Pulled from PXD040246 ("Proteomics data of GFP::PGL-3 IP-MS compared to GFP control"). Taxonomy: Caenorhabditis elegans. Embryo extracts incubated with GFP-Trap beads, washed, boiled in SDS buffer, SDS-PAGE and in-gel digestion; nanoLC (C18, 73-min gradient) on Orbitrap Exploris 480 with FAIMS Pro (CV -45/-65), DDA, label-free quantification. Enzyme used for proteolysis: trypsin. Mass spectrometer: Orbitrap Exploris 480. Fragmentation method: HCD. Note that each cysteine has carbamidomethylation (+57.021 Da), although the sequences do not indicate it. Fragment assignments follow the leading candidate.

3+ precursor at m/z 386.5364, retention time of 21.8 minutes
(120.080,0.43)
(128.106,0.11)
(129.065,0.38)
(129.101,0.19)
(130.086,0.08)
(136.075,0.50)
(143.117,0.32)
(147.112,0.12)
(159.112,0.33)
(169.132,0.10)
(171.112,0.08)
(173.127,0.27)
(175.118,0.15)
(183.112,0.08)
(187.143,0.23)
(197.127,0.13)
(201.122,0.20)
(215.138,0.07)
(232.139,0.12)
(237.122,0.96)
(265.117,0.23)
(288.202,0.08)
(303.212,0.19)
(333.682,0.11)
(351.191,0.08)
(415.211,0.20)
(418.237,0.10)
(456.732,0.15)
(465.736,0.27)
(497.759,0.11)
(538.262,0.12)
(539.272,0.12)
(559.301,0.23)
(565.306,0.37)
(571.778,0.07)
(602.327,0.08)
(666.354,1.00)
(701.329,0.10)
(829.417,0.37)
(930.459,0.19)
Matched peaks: {"120.08": "imm(F)", "129.07": "b2+", "129.10": "y1-H2O+", "130.09": "y1-NH3+", "136.08": "imm(Y)", "143.12": "int(AV-CO)", "147.11": "y1+", "171.11": "int(AV)", "173.13": "int(VT-CO)", "183.11": "int(VT-H2O)", "201.12": "int(VT)", "237.12": "int(TY-CO)", "265.12": "int(TY)", "303.21": "y2+", "333.68": "y5++", "415.21": "y6++", "418.24": "y3+", "456.73": "y7-H2O++", "465.74": "y7++", "565.31": "y4+", "666.35": "y5+", "829.42": "y6+", "930.46": "y7+"}
Sequences that fit: {"GAVTYTFDRK": "99%"}
Monoisotopic mass: 1156.5877 Da; Error: -0.3 ppm; Share of listed intensity explained: 75%; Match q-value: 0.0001; Organism: Caenorhabditis elegans; Order taken from the database: G1-A2